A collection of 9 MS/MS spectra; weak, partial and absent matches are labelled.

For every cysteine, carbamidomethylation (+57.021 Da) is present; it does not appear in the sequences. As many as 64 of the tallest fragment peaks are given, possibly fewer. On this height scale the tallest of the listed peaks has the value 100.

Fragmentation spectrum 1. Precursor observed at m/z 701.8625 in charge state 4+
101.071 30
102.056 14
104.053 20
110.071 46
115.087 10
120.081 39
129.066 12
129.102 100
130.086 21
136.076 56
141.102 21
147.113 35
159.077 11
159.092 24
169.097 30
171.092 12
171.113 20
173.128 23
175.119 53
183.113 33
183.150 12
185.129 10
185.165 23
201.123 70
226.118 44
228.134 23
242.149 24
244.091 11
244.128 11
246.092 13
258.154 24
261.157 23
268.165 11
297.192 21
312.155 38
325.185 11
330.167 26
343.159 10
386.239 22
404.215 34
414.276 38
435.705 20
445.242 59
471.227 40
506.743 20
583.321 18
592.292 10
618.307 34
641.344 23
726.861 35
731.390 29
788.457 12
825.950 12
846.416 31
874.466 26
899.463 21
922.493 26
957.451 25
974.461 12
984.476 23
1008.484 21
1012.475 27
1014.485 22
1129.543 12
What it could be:
1) AQGRPSGDTAALGAVPAGVNDFAVHPSNK | fairly high
Modifications: none
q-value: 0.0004
Matched peaks:
| m/z | ion |
|---|---|
| 101.071 | imm. Q |
| 110.071 | imm. H |
| 120.081 | imm. F |
| 129.102 | y1-H2O |
| 130.086 | y1-NH3 |
| 147.113 | y1 |
| 226.118 | PAG internal |
| 228.134 | GAV internal |
| 242.149 | ALG internal |
| 244.128 | y2-NH3 |
| 261.157 | y2 |
| 268.165 | AVP internal |
| 325.185 | GAVP internal |
| 435.705 | b9(2+) |
| 445.242 | y4 |
| 471.227 | b10(2+) |
| 506.743 | b11(2+) |
| 618.307 | b14-H2O(2+) |
| 726.861 | y14(2+) |
| 899.463 | y8 |
| 984.476 | a11 |
| 1012.475 | b11 |
| 1014.485 | y9 |

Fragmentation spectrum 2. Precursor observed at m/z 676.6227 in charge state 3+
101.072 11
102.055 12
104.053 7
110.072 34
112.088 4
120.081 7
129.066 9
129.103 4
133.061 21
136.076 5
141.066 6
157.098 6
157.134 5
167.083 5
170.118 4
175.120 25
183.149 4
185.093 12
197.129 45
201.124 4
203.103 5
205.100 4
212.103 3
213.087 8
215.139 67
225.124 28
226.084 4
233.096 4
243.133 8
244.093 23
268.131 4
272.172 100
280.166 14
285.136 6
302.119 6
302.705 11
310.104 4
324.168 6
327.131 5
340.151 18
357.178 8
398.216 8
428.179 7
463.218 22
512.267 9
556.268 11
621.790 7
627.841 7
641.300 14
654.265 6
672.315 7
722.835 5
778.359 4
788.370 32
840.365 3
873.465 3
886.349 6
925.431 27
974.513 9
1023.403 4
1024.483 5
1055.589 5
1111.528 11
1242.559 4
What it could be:
1) ELDQTTMSVHFENGS(+79.97)PR | high
Modifications: phosphorylation on S15
Matched peaks:
| m/z | ion |
|---|---|
| 101.072 | imm. Q |
| 102.055 | a1 |
| 104.053 | imm. M |
| 110.072 | imm. H |
| 112.088 | imm. R-NH3 |
| 120.081 | imm. F |
| 175.120 | y1 |
| 185.093 | TT-H2O internal |
| 203.103 | TT internal |
| 205.100 | TM-CO internal |
| 215.139 | a2 |
| 225.124 | b2-H2O |
| 233.096 | TM internal |
| 243.133 | b2 |
| 244.093 | DQ internal |
| 272.172 | y2 |
| 285.136 | HF internal |
| 324.168 | SVH internal |
| 340.151 | b3-H2O |
| 357.178 | LDQ internal |
| 398.216 | y4-H3PO4 |
| 463.218 | y8-H3PO4(2+) |
| 512.267 | y5-H3PO4 |
| 556.268 | y10-H3PO4(2+) |
| 621.790 | y11-H3PO4(2+) |
| 641.300 | y6-H3PO4 |
| 672.315 | y12-H3PO4(2+) |
| 722.835 | y13-H3PO4(2+) |
| 788.370 | y7-H3PO4 |
| 886.349 | y7 |
| 925.431 | y8-H3PO4 |
| 1023.403 | y8 |
| 1024.483 | y9-H3PO4 |
| 1111.528 | y10-H3PO4 |
| 1242.559 | y11-H3PO4 |

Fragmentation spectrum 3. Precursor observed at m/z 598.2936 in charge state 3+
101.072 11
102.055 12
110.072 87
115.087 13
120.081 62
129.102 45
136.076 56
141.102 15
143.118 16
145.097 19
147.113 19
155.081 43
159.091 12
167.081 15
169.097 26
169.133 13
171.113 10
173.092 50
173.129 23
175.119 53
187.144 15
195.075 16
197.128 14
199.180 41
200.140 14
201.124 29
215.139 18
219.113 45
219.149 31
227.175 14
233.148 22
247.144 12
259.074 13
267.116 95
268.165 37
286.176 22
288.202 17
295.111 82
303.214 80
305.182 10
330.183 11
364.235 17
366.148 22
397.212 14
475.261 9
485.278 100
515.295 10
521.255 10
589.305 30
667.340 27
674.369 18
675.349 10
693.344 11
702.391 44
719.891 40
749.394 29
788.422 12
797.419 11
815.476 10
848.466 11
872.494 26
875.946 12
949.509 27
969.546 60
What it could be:
1) LLHYFPEEATATDASK | fairly high
Modifications: none
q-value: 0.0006
Matched peaks:
| m/z | ion |
|---|---|
| 102.055 | imm. E |
| 110.072 | imm. H |
| 120.081 | imm. F |
| 129.102 | y1-H2O |
| 136.076 | imm. Y |
| 147.113 | y1 |
| 199.180 | a2 |
| 227.175 | b2 |
| 305.182 | y3 |
| 364.235 | b3 |
| 521.255 | y5 |
| 674.369 | b5 |
| 693.344 | y7 |

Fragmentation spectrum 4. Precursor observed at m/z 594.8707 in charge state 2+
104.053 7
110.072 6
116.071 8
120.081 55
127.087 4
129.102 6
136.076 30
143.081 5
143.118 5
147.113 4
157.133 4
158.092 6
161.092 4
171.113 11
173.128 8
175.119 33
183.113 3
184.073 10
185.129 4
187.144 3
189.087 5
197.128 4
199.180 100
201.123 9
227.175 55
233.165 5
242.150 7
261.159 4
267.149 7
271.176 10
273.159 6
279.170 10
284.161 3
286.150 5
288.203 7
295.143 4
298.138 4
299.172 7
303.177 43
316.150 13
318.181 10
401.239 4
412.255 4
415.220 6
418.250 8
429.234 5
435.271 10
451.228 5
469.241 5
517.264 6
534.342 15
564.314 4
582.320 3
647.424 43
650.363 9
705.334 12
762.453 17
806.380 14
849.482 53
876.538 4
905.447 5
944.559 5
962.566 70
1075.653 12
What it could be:
1) ILLSDIVFLR | high
Modifications: none
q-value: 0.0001
Matched peaks:
| m/z | ion |
|---|---|
| 120.081 | imm. F |
| 158.092 | y1-NH3 |
| 173.128 | LS-CO internal |
| 175.119 | y1 |
| 183.113 | LS-H2O internal |
| 199.180 | a2 |
| 201.123 | LS internal |
| 227.175 | b2 |
| 233.165 | FL-CO internal |
| 261.159 | FL internal |
| 271.176 | y2-NH3 |
| 288.203 | y2 |
| 298.138 | LSD-H2O internal |
| 316.150 | LSD internal |
| 415.220 | SDIV internal |
| 429.234 | LLSD internal |
| 435.271 | y3 |
| 534.342 | y4 |
| 647.424 | y5 |
| 762.453 | y6 |
| 849.482 | y7 |
| 944.559 | y8-H2O |
| 962.566 | y8 |
| 1075.653 | y9 |

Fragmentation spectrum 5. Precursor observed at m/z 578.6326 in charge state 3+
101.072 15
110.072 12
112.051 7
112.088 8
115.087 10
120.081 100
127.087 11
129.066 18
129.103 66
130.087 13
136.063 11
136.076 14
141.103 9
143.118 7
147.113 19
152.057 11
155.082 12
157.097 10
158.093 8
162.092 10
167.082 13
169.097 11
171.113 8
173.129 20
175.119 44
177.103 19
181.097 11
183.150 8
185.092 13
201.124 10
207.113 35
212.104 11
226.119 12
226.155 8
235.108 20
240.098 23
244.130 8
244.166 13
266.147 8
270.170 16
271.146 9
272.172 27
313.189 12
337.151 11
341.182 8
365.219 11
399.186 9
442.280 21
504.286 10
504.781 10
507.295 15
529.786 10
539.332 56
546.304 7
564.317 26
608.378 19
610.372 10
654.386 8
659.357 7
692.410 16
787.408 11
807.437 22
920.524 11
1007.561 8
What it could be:
1) IKSTELPSS(+79.97)TAPPAVR | very low
2) IKSTELPS(+79.97)STAPPAVR | very low
3) IKS(+79.97)TELPSSTAPPAVR | very low
4) IKST(+79.97)ELPSSTAPPAVR | very low
Matched peaks (best match):
| m/z | ion |
|---|---|
| 112.088 | imm. R-NH3 |
| 158.093 | y1-NH3 |
| 175.119 | y1 |
| 270.170 | y5(2+) |
| 442.280 | y4 |
| 539.332 | y5 |
| 610.372 | y6 |
| 654.386 | b6-H2O |

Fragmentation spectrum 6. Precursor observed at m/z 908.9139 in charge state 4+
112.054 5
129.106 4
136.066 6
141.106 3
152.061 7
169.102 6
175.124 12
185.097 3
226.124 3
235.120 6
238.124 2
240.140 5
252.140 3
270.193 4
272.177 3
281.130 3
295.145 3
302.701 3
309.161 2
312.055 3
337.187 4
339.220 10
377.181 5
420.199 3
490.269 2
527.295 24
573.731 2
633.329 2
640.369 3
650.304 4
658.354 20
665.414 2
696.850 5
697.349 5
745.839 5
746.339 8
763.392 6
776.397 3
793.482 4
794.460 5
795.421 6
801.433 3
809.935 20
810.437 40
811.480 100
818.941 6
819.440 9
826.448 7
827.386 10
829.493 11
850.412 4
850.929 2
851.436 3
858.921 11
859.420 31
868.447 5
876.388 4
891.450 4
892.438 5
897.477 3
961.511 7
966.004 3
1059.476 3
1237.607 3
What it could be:
1) HNSVTGNNANGPAASVS(+79.97)PSSGGPPTGPSNANNIPTGPR | very low
2) HNS(+79.97)VTGNNANGPAASVSPSSGGPPTGPSNANNIPTGPR | very low
3) HNSVTGNNANGPAAS(+79.97)VSPSSGGPPTGPSNANNIPTGPR | very low
4) HNSVT(+79.97)GNNANGPAASVSPSSGGPPTGPSNANNIPTGPR | very low
Matched peaks (best match):
| m/z | ion |
|---|---|
| 272.177 | y2 |
| 420.199 | b4-H2O |
| 527.295 | y5 |
| 573.731 | b12-NH3(2+) |
| 640.369 | y6 |
| 746.339 | b16(2+) |
| 795.421 | y16(2+) |
| 851.436 | y8-NH3 |
| 868.447 | y8 |
| 1237.607 | y12 |

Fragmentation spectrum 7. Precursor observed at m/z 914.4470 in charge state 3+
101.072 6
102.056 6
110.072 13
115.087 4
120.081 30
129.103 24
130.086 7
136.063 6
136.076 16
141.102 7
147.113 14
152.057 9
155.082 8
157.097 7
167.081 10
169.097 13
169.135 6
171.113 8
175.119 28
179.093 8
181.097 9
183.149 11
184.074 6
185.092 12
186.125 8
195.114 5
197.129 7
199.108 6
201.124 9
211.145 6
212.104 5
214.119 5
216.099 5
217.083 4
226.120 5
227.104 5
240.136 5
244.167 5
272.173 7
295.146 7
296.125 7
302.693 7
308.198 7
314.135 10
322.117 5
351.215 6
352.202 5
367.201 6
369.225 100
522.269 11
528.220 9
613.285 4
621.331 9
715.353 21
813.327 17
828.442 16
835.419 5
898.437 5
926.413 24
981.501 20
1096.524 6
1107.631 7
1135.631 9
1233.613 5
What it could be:
1) RVS(+79.97)FAGDLPPLPSEVDPSDVVDPPR | fairly high
Modifications: phosphorylation on S3
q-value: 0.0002
Matched peaks:
| m/z | ion |
|---|---|
| 102.056 | imm. E |
| 120.081 | b2-NH3(2+) |
| 157.097 | PS-CO internal |
| 167.081 | PS-H2O internal |
| 175.119 | y1 |
| 183.149 | LP-CO internal |
| 185.092 | PS internal |
| 195.114 | PP internal |
| 211.145 | LP internal |
| 217.083 | SE internal |
| 272.173 | y2 |
| 296.125 | PSE-H2O internal |
| 308.198 | LPP internal |
| 314.135 | PSE internal |
| 351.215 | y3-H2O |
| 352.202 | y3-NH3 |
| 369.225 | y3 |
| 613.285 | PSDVVD internal |
| 715.353 | b7-H3PO4 |
| 813.327 | b7 |
| 828.442 | b8-H3PO4 |
| 926.413 | b8 |
| 981.501 | y9 |
| 1096.524 | y10 |
| 1135.631 | b11-H3PO4 |
| 1233.613 | b11 |

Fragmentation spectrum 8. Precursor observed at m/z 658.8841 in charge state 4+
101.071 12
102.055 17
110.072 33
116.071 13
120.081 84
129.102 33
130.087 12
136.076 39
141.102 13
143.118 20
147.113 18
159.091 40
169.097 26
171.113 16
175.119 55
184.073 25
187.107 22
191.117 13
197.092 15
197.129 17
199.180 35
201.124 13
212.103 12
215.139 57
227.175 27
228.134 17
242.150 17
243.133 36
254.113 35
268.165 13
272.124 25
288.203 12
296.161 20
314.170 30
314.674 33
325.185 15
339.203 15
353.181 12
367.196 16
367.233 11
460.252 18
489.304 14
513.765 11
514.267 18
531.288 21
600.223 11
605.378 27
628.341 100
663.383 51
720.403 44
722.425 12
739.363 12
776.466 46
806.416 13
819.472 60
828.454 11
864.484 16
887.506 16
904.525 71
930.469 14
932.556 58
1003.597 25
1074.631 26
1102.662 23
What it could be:
1) LLLTAGALLLGVPSKDELSLPATSPR | low
Matched peaks:
| m/z | ion |
|---|---|
| 102.055 | imm. E |
| 175.119 | y1 |
| 199.180 | a2 |
| 227.175 | b2 |
| 314.674 | y6(2+) |
| 460.252 | y4 |
| 514.267 | y5-NH3 |
| 531.288 | y5 |
| 628.341 | y6 |
| 828.454 | y8 |

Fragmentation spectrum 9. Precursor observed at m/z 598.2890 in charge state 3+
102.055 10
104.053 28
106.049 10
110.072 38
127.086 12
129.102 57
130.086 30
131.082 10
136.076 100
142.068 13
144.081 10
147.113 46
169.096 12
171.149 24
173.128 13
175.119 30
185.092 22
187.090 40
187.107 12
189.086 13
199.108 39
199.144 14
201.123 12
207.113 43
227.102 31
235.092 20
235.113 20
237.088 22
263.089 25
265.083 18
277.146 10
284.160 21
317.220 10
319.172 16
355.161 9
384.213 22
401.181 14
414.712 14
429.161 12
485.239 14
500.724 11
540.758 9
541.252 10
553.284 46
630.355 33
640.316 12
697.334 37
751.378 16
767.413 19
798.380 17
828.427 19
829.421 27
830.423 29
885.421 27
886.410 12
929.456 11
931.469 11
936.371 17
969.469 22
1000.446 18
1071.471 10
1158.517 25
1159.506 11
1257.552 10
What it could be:
1) YATTVVSADSTGSPHGSR | high
Modifications: none
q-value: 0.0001
Matched peaks:
| m/z | ion |
|---|---|
| 110.072 | imm. H |
| 136.076 | imm. Y |
| 175.119 | y1 |
| 207.113 | a2 |
| 277.146 | y5(2+) |
| 319.172 | y3 |
| 500.724 | y10(2+) |
| 553.284 | y5 |
| 640.316 | y6 |
| 697.334 | y7 |
| 798.380 | y8 |
| 885.421 | y9 |
| 1000.446 | y10 |
| 1071.471 | y11 |
| 1158.517 | y12 |

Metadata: The sample originates from Neurospora crassa. Protein cleavage by trypsin. What were the spectra measured on? Q Exactive.